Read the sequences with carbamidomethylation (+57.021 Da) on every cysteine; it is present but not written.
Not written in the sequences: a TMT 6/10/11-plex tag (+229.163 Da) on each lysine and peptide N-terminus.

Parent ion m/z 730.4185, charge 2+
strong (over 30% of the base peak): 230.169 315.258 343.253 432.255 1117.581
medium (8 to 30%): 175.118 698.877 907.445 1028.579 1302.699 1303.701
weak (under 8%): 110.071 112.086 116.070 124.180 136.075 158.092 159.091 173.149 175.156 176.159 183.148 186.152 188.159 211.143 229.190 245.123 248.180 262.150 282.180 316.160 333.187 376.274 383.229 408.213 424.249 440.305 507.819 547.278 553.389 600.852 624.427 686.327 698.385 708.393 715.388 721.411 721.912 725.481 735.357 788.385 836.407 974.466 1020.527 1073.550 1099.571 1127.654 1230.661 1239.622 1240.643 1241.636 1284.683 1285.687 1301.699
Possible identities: {"LPLATSTDVASR": "99%"}
PTMs: only the fixed ones
Formula: C60[13C]4H111N16[15N]O21
Theoretical neutral mass: 1458.8245 Da
Mass error: -1.4 ppm
Intensity explained: 73%
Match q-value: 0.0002
Observed mass: 1458.822 Da
Explained peaks: immonium R-NH3 at 112.09; y1-NH3 at 158.09; y1 at 175.12; int. PL-CO at 183.15; int. PL at 211.14; cleaved tag at 230.17; y2-NH3 at 245.12; y2 at 262.15; int. PLA at 282.18; a1 at 315.26; y3-NH3 at 316.16; y3 at 333.19; b1 at 343.25; int. PLAT at 383.23; y4 at 432.26; b2 at 440.31; y5 at 547.28; b3 at 553.39; b4 at 624.43; prec-H2O(2+) at 721.41; prec-H2O(2+) M+1 at 721.91; y7 at 735.36; y8 at 836.41; y9 at 907.45; y10 at 1020.53; b8 at 1028.58; y11-H2O at 1099.57; y11 at 1117.58; b9 at 1127.65

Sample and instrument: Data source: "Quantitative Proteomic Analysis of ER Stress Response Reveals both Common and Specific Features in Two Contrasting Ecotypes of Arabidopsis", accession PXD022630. Sample from Arabidopsis thaliana. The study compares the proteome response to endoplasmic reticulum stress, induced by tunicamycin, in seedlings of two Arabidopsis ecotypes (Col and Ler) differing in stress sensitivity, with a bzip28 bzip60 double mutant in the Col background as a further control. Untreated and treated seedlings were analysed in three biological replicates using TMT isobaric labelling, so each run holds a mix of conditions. Enzyme used for proteolysis: trypsin. Data were collected with HCD fragmentation on Q Exactive.